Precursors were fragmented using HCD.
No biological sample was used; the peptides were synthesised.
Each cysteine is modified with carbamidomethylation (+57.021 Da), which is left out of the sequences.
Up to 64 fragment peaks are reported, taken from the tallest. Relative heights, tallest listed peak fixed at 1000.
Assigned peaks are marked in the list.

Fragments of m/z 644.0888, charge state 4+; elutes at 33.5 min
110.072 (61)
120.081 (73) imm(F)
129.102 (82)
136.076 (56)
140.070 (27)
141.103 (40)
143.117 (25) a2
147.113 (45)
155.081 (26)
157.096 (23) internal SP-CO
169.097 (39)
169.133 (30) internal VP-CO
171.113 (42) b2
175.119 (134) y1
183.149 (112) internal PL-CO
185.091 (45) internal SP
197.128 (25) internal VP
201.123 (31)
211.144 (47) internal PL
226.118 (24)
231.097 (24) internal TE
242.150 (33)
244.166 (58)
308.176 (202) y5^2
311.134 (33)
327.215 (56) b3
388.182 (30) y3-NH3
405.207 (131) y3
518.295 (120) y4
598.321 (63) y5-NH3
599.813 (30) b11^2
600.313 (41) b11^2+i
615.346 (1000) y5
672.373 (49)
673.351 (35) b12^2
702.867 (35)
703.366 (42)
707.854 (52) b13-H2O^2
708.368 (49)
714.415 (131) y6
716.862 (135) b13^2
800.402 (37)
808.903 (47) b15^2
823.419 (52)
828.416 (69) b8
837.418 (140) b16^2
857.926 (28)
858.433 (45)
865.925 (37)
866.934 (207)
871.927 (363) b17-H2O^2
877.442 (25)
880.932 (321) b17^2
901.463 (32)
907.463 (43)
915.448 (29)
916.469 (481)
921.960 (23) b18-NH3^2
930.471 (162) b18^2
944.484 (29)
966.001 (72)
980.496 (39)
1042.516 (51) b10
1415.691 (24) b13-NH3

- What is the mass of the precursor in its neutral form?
  2572.326 Da, where the mass equals 4 times (m/z − 1.00728).

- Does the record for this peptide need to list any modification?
  No, there is none to report.

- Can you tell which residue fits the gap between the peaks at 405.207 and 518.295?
  The gap comes to 113.088. The residue that fits is leucine or isoleucine (L/I), residue mass 113.084.

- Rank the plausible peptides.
  VARPTSSEVDRFSPSGSVVPLTER, secure, 99%

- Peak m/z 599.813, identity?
  The peak at m/z 599.813 is the ion b11^2, which here means the first 11 residues (VARPTSSEVDR), charge 2+.

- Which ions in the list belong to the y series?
  y1, y3, y4, y5 and y6.

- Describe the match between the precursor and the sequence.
  Compared with the calculated m/z (644.0884), the error amounts to +0.6 ppm.